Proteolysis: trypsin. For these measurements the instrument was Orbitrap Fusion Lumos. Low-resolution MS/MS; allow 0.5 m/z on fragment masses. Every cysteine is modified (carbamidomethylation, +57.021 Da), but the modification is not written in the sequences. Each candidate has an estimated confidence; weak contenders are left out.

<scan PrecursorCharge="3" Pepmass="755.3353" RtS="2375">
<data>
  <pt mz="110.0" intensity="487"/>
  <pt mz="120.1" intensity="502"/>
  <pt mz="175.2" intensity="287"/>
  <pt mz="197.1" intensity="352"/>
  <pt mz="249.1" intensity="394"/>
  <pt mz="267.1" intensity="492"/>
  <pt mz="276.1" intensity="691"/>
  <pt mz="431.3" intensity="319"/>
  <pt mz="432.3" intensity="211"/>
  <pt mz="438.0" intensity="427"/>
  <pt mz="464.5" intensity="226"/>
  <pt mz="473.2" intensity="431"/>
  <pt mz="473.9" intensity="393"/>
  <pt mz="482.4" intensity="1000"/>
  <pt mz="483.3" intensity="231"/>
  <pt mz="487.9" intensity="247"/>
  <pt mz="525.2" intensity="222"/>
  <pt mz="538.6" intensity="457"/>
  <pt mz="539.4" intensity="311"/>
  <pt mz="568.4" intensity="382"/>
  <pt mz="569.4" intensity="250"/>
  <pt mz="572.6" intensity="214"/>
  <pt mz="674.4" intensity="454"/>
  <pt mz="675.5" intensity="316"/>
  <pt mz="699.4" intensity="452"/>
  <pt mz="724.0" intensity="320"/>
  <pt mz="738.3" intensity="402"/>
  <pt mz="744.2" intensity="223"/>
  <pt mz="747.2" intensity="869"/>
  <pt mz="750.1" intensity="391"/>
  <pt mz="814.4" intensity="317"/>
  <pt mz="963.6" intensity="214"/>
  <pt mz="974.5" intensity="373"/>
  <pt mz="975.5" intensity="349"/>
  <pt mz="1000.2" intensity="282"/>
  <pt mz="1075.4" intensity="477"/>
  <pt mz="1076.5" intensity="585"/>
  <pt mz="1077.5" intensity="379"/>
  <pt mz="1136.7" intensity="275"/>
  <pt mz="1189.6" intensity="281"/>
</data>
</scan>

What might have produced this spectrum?
1) EHGTQHSDAILTCDMHNAAR: 99%

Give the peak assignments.
110.0	Imm-H
175.2	y1
249.1	b2-H2O
267.1	b2
431.3	y4
482.4	b9²⁺
487.9	y8²⁺
525.2	a5
538.6	b10²⁺ or y9²⁺
568.4	y5
699.4	y6
744.2	y13²⁺
814.4	y7
963.6	b9
974.5	y8
1075.4	y9
1076.5	b10
1077.5	b10 M+1
1189.6	b11

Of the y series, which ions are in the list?
y1, y4, y5, y6, y7, y8, y9 and y13.

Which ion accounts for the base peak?
m/z 482.4, ion b9²⁺, the first 9 residues (EHGTQHSDA), charge 2+.

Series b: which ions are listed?
b2, b9, b10 and b11.